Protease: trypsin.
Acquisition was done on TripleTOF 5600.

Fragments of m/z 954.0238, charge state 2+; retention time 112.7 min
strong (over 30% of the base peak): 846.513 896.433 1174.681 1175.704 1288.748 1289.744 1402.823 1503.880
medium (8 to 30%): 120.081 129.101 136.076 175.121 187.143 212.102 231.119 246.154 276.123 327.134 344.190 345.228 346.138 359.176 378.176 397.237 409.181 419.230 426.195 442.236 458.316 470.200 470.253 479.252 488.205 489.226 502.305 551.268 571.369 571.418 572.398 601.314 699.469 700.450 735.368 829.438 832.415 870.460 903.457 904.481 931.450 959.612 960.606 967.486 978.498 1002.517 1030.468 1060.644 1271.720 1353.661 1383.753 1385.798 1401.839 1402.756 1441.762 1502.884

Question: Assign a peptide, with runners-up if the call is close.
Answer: EAGFTLNNTIFQLLVAR (confidence 99%)

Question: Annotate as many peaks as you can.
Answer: {"y7": 846.51, "y11": 1288.75, "y10": 1174.68, "y9": 1060.64, "y2": 246.15, "y11-NH3": 1271.72, "y8": 959.61, "y13": 1502.88, "imm(F)": 120.08, "b5-H2O": 488.21, "y4": 458.32, "y12": 1401.84, "b6-H2O": 601.31, "y3": 345.23, "int GFTL": 419.23, "int IFQL": 502.31, "y6": 699.47, "y1": 175.12}